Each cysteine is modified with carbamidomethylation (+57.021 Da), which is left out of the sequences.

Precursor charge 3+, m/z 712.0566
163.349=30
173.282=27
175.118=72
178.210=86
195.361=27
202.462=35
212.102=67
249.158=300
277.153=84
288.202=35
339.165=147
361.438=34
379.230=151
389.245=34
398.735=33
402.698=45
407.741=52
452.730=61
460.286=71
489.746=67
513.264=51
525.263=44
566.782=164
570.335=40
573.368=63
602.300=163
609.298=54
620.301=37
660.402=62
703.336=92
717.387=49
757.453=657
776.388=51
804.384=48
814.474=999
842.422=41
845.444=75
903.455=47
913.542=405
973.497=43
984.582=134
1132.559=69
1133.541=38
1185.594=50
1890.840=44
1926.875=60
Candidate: YLGGSAATTVGATAVGPSIATLR (confidence 99%)
Mods: none
Formula: C93H156N26O31
Precursor error: +2.3 ppm
Matched intensity: 68%
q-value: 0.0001
Source protein: Glycerophosphoryl diester phosphodiesterase (glpQ1, I7GFR9)
Order not shown by the fragments: Y1-L2, G3-A7, T8-T13
Fragment matches: 814.474 y8, 757.453 y7, 913.542 y9, 249.158 a2, 379.230 y7^2+, 984.582 y10, 703.336 b8-18, 277.153 b2, 175.118 y1, 460.286 y4, 1132.559 b13-18, 573.368 y5, 660.402 y6, 407.741 y8^2+, 804.384 b9-18, 903.455 b10-18, 620.301 b7, 288.202 y2, 389.245 y3, 398.735 y8-18^2+

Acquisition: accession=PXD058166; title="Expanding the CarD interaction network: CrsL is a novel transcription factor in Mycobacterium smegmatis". The sample derives from Mycolicibacterium smegmatis. Experimental condition: material: cells; genotype: ApeB-FLAG; treatment: anhydrotetracycline induction; dose: 10 ng/mL anhydrotetracycline; time: stationary phase (24 h); medium: Middlebrook 7H9 with 0.2% glycerol and 0.05% Tween 80; extract: anti-FLAG immunoprecipitation eluate. For digestion, trypsin was used. The instrument was Orbitrap Fusion Lumos, and the fragmentation method was HCD.